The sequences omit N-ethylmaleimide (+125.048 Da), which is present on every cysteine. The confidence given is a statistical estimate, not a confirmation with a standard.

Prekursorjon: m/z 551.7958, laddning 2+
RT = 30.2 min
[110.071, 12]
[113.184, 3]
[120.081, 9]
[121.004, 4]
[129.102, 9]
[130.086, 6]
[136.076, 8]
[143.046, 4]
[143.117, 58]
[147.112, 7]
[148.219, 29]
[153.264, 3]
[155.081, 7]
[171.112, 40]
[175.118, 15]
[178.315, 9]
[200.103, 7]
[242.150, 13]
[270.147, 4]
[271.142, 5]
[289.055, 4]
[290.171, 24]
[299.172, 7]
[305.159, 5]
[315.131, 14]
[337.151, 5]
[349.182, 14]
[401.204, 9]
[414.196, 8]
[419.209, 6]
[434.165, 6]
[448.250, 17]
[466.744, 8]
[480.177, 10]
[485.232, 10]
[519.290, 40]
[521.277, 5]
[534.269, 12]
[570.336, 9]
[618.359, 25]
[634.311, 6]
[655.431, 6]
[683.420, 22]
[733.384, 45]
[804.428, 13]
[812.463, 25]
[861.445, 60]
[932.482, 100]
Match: AVAGADVAVSSR
Certainty: secure, 99%
Other possibilities: none
Formula: C45H79N15O17
Theoretical neutral mass: 1101.5778 Da
Mass error: -0.7 ppm
Observed mass: 1101.577 Da
Labelled peaks:
  932.482 y10
  861.445 y9
  143.117 a2
  733.384 y7
  171.112 b2
  519.290 y5
  618.359 y6
  448.250 y4
  175.118 y1
  315.131 AGAD internal
  349.182 y3
  242.150 b3
  804.428 y8
  485.232 b6
  466.744 y10(2+)
  299.172 b4
  200.103 AGA internal

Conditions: The study's record names Yarrowia lipolytica and Rhodotorula toruloides. The sample: strain: IFO0880; material: cells; method: label-free data-dependent acquisition, Orbitrap Fusion Lumos. For digestion, trypsin was used. Peptide fragmentation: HCD.